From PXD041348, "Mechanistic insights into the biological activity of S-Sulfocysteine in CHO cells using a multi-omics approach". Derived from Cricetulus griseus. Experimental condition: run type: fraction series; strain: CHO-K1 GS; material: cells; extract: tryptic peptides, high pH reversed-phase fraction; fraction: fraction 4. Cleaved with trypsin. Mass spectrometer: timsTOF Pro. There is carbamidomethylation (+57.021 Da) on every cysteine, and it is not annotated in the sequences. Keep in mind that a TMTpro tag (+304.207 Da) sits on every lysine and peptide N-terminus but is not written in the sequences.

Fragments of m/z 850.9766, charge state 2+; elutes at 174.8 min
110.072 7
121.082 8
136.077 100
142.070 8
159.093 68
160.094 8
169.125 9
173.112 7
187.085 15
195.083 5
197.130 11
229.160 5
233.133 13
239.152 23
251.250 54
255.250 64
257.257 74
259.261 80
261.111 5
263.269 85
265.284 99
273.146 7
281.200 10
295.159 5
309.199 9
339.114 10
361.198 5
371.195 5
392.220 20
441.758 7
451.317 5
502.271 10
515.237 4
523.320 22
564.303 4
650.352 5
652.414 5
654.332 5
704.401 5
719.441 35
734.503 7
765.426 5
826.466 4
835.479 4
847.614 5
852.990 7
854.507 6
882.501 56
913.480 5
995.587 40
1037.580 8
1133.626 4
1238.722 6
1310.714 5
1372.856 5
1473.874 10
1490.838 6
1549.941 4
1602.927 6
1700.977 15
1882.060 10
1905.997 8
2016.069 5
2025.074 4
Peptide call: AFPVYLWQPYL (0.98)
Calculated monoisotopic mass: 1699.9299 Da; Precursor mass error: +5.2 ppm; Intensity explained: 30%; Backbone bonds with an ion: 5 of 10; From protein: Niban apoptosis regulator 1 (Niban1, G3H9S0); Position in protein: 160-170; Organism: Cricetulus griseus; Precursor neutral mass: 1699.939 Da; Cleavage: one end was not made by the enzyme; Order not fixed by the main ion series: A1-F2, P3-V4, W7-Q8, P9-L11
Fragment annotation:
136.077 → imm. Y
159.093 → imm. W
392.220 → y3
523.320 → b2
719.441 → b4
854.507 → a5
882.501 → b5
995.587 → b6